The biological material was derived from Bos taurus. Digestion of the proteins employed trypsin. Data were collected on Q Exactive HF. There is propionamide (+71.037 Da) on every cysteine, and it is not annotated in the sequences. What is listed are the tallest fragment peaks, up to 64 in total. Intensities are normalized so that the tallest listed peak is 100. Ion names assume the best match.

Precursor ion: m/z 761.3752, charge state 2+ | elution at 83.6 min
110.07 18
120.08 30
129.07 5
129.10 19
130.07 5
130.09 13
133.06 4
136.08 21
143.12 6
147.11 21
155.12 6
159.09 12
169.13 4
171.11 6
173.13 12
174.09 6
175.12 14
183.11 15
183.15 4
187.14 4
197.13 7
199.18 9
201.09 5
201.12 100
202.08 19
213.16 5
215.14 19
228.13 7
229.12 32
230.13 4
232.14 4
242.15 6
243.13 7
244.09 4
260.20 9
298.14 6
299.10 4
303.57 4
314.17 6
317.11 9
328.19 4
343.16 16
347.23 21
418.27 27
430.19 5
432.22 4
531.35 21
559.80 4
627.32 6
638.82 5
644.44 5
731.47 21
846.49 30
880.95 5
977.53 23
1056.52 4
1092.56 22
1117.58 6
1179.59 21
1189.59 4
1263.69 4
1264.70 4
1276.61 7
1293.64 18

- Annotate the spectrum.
  129.10 (y1-18), 130.09 (y1-17), 147.11 (y1), 174.09 (internal NS-28), 201.12 (a2), 202.08 (internal NS), 228.13 (internal LN), 229.12 (b2), 260.20 (y2), 299.10 (internal NSD-18), 317.11 (internal NSD), 343.16 (b3), 347.23 (y3), 418.27 (y4), 430.19 (b4), 531.35 (y5), 644.44 (y6), 731.47 (y7), 846.49 (y8), 977.53 (y9), 1092.56 (y10), 1179.59 (y11), 1276.61 (y12-17), 1293.64 (y12)

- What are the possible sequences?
  1) N[+0.9840]LNSDMDSILASLK [0.90]

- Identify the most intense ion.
  The m/z 201.12 peak is a2, meaning the first 2 residues (NL), charge 1+, minus CO.

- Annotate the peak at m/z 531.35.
  That's y5 at m/z 531.35, in other words the last 5 residues (LASLK), charge 1+.

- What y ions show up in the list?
  y1, y2, y3, y4, y5, y6, y7, y8, y9, y10, y11 and y12.

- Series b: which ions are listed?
  b2, b3 and b4.